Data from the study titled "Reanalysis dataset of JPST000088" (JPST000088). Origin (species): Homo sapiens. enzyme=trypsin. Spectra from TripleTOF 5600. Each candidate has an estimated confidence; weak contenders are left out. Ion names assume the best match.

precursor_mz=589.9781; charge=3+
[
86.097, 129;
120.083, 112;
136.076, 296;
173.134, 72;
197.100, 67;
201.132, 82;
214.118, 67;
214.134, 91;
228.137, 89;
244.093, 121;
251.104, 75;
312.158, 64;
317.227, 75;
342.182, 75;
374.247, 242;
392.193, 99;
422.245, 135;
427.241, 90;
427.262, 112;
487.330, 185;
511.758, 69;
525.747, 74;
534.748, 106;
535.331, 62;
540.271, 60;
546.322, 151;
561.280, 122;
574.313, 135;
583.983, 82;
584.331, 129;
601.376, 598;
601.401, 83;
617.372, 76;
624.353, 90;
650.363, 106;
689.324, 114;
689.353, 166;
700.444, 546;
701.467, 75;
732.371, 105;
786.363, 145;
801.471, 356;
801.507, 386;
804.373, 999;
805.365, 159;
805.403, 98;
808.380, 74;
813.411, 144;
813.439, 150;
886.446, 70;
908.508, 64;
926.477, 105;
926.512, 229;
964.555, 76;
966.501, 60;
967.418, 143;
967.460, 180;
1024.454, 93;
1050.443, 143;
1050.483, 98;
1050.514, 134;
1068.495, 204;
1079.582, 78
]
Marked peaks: 317.227 (y3 +GLK), 374.247 (y4 +G), 487.330 (y5 +L), 601.376 (y6 +N), 700.444 (y7 +V), 801.471 (y8 +T), 964.555 (y9 +Y), 1079.582 (y10 +D), 214.134 (b2 +GR), 427.241 (b4 +VN), 574.313 (b5 +F), 689.324 (b6 +D), 804.373 (b7 +D), 967.418 (b8 +Y), 1068.495 (b9 +T), 534.748 (b9^2), 584.331 (y6-NH3), 197.100 (b2-NH3), 786.363 (b7-H2O), 1050.483 (b9-H2O), 525.747 (b9-H2O^2), 546.322 (a5), 583.983 (parent-H2O^3), 228.137 (internal-NL), 342.182 (internal-NLGG), 86.097 (imm. L/I), 120.083 (imm. F), 136.076 (imm. Y)
Rank 1: GRVNFDDYTVNLGGLK, firm, 99%
Mods: none
Calculated monoisotopic mass: 1766.8951 Da
Explained intensity: 58%
Cleavages seen: 11 of 15
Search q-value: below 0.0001
Taxon: Homo sapiens
Stretches of unproven order: G1-R2, V3-N4, G14-K16